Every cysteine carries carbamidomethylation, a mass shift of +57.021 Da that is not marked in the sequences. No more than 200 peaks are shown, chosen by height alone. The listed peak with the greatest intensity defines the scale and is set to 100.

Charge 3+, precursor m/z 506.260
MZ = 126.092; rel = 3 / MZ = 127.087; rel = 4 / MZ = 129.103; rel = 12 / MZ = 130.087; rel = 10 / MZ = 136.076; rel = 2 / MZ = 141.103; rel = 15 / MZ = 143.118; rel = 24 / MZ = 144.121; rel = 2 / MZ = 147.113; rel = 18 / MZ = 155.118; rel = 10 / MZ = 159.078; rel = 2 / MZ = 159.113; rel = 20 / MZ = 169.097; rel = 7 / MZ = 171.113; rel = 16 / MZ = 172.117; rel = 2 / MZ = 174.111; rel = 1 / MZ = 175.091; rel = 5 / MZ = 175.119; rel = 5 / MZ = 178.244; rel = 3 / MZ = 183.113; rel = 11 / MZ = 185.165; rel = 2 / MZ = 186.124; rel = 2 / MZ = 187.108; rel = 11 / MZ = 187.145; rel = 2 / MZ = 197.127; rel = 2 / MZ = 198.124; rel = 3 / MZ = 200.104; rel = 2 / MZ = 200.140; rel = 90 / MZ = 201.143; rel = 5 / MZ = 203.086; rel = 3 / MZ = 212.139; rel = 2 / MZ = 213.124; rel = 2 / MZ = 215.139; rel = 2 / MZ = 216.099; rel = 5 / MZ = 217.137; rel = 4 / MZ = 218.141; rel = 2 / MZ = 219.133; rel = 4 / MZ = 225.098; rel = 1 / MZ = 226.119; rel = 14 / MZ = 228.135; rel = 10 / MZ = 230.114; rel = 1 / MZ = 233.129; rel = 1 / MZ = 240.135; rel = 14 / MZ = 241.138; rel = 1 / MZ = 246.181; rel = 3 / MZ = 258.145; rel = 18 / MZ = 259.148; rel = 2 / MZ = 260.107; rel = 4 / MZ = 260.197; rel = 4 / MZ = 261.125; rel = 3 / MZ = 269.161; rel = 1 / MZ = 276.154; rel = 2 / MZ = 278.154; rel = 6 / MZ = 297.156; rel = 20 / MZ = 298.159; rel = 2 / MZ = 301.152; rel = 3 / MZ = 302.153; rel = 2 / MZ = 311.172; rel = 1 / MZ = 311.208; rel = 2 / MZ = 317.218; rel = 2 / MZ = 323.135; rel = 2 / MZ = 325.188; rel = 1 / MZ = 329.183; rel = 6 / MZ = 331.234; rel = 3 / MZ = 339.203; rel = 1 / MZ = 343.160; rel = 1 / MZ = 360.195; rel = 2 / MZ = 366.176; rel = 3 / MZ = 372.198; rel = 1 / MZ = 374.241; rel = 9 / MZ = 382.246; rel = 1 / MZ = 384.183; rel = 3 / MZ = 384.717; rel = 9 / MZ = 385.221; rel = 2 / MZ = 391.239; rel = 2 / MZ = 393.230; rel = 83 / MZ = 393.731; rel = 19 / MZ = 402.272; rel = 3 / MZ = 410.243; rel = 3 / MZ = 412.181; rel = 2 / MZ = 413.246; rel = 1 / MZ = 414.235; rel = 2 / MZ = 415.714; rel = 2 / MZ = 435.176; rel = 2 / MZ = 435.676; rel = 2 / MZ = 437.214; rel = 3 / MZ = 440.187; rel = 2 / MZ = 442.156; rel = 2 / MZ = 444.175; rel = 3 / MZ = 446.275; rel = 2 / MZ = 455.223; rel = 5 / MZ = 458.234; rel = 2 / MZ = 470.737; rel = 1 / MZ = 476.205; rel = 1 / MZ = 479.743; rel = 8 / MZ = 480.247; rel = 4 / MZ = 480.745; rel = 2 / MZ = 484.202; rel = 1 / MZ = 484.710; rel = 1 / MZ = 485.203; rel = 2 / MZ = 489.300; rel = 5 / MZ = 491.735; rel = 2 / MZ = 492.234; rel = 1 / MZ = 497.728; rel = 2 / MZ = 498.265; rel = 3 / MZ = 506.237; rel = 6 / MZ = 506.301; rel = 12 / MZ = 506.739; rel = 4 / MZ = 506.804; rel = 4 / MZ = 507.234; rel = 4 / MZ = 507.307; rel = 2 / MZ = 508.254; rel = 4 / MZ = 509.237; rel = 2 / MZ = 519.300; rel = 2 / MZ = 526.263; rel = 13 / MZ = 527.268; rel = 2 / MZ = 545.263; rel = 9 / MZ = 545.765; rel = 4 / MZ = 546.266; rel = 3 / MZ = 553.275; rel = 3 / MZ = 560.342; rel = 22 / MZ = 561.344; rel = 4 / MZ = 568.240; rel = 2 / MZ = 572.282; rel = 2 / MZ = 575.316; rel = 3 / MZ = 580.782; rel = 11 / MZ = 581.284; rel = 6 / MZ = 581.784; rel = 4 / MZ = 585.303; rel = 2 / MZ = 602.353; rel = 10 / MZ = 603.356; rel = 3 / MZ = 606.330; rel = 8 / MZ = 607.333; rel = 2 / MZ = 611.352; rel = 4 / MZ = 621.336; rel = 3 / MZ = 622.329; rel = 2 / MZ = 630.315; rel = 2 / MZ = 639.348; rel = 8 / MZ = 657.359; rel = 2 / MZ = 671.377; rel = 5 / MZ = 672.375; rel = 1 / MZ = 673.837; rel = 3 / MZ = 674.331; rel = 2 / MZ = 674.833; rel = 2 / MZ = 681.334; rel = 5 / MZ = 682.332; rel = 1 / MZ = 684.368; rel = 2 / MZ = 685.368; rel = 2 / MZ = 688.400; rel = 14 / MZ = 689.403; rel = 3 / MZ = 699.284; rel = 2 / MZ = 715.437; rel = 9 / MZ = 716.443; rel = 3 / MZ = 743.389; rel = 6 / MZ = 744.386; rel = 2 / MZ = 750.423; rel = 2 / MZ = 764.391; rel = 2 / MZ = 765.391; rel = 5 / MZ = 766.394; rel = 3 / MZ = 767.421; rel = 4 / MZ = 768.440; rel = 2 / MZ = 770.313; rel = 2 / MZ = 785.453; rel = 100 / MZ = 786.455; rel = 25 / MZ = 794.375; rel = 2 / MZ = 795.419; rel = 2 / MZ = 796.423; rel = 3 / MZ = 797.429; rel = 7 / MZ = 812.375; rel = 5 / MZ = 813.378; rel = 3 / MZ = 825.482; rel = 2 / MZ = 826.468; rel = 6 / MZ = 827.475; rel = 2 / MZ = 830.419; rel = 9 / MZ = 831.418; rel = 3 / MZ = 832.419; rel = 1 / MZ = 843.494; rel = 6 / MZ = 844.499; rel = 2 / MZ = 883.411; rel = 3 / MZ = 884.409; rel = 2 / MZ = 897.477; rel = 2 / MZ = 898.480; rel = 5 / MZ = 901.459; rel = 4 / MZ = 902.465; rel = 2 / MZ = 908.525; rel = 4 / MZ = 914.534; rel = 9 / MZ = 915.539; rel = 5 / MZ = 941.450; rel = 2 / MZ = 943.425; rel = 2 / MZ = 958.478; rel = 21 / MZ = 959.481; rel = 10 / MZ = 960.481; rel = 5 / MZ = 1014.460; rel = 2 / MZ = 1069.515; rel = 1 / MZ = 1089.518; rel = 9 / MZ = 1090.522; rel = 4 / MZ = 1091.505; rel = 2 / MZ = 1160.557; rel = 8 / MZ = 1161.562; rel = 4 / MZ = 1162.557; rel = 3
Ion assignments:
  147.113 y1 +K
  278.154 y2 +M
  391.239 y3 +L
  519.300 y4 +Q
  606.330 y5 +S
  743.389 y6 +H
  372.198 y6(2+)
  830.419 y7 +S
  415.714 y7(2+)
  901.459 y8 +A
  958.478 y9 +G
  479.743 y9(2+)
  1089.518 y10 +M
  545.263 y10(2+)
  1160.557 y11 +A
  580.782 y11(2+)
  630.315 y12(2+) +V
  673.837 y13(2+) +S
  171.113 b2 +VA
  258.145 b3 +S
  129.103 y1-18
  130.087 y1-17
  261.125 y2-17
  941.450 y9-17
  470.737 y9-18(2+)
  240.135 b3-18
  339.203 b4-18
  410.243 b5-18
  143.118 a2
  216.099 int(GAS)
  260.107 int(AMG)
  302.153 int(VAM)
  311.172 int(SQL-18)
  329.183 int(SQL)
  440.187 int(SHSQ)
  144.121 a2+i
  172.117 b2+i
  241.138 b3-18+i
  259.148 b3+i
  480.247 y9(2+)+i
  480.745 y9(2+)+2i
  545.765 y10(2+)+i
  546.266 y10(2+)+2i
  581.284 y11(2+)+i
  581.784 y11(2+)+2i
  607.333 y5+i
  744.386 y6+i
  831.418 y7+i
  832.419 y7+2i
  902.465 y8+i
  959.481 y9+i
  960.481 y9+2i
  1090.522 y10+i
  1161.562 y11+i
  1162.557 y11+2i
Candidates, best first:
  VASVAMGASHSQLMK: confident, 99%
Modified residues: none | Chemical formula: C63H109N19O20S2 | Calculated mass: 1515.7538 Da | Backbone bonds with an ion: 13 of 14 | Protein match: Pyruvate:ferredoxin oxidoreductase (Moth_0064, Q2RMD6) | Protein positions: 1041-1055 | Taxon: Moorella thermoacetica | Measured neutral mass: 1515.758 Da | Specificity: one end was not made by the enzyme | Order not fixed by the main ion series: V1-A2

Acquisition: Organism(s): Moorella thermoacetica ATCC 39073. Recorded for this sample: strain: ATCC 39073. For digestion, trypsin was used. Spectra were acquired by HCD fragmentation; the instrument was Orbitrap Fusion Lumos.